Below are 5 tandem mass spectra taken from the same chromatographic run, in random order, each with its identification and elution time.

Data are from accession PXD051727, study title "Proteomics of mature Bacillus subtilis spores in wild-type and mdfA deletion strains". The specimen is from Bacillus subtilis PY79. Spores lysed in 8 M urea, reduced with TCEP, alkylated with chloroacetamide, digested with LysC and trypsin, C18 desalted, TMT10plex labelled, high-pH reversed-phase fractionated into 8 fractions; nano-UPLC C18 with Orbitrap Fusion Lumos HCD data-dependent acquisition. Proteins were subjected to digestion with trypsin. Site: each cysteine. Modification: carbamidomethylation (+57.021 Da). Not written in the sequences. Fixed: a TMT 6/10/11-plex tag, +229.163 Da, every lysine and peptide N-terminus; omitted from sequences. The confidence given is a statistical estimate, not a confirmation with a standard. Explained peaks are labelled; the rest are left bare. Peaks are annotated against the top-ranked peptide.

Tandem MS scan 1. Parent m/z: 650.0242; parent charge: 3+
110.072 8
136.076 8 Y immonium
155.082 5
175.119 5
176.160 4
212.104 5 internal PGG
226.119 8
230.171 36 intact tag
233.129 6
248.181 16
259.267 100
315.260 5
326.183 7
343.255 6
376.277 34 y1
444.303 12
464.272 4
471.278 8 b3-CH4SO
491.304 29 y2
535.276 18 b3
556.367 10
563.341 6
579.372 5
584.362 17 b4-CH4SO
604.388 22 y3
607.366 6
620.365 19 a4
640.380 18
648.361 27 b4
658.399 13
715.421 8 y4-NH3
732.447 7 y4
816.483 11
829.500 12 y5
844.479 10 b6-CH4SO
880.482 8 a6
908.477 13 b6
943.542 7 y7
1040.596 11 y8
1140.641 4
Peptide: TM[Oxidation]GLPYPGGPQIDK
Conf.: 0.99
RT (min): 57.2

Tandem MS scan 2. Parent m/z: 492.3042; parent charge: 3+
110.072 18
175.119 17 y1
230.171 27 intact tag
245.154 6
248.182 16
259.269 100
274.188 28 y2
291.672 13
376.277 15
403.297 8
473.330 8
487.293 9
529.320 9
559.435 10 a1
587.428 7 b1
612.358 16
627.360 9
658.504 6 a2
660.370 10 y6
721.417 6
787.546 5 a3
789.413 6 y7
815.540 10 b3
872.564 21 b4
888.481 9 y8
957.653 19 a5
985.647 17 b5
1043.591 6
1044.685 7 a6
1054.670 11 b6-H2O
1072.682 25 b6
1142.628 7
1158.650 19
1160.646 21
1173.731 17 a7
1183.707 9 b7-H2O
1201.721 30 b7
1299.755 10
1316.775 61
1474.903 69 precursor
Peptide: KVEGISEVR
Conf.: 0.99
RT (min): 33.5

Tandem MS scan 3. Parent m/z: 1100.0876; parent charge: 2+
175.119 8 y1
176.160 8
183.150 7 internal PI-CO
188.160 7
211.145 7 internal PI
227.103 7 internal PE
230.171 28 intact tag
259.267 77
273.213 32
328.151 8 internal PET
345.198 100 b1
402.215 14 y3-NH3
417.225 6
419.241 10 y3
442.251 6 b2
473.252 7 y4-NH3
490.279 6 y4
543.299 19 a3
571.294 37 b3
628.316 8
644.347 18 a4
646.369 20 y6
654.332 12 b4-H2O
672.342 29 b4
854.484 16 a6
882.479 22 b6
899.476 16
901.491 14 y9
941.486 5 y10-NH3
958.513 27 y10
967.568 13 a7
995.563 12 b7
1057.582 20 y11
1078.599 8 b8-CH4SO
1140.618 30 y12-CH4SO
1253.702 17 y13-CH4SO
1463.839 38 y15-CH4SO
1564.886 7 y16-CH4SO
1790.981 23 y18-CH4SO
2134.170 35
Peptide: DPETPIIM[Oxidation]VGPGTGVAPFR
Conf.: 0.99
RT (min): 75.3

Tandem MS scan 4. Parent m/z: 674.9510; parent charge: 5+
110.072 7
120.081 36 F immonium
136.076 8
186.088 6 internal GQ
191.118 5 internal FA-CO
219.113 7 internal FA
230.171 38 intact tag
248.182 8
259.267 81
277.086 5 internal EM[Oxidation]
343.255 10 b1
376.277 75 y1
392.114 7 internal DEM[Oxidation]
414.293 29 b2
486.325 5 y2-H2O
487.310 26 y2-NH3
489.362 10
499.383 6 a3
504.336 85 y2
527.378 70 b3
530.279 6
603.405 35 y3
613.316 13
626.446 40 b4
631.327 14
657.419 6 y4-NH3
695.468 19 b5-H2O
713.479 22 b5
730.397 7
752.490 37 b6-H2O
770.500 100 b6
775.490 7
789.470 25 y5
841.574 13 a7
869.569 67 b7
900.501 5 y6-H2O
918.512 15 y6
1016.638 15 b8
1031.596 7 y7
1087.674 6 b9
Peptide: LALVSGVFAESGQNASSTDEM[Oxidation]LEDAVQK
Conf.: 0.99
RT (min): 91.6

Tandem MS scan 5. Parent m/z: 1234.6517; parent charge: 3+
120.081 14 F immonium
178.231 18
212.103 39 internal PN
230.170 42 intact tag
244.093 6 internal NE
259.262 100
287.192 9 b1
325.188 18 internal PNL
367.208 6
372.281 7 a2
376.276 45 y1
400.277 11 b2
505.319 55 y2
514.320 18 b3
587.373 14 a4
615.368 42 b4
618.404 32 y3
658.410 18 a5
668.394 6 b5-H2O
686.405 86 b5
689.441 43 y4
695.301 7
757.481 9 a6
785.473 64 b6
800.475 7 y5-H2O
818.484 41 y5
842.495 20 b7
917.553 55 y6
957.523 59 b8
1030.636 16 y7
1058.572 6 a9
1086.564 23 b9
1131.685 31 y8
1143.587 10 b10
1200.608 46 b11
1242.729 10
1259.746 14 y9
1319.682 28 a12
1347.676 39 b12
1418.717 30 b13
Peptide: GLNTAVGDEGGFAPNLGSNEEALQTIVEAIEK
Conf.: 0.99
RT (min): 112.7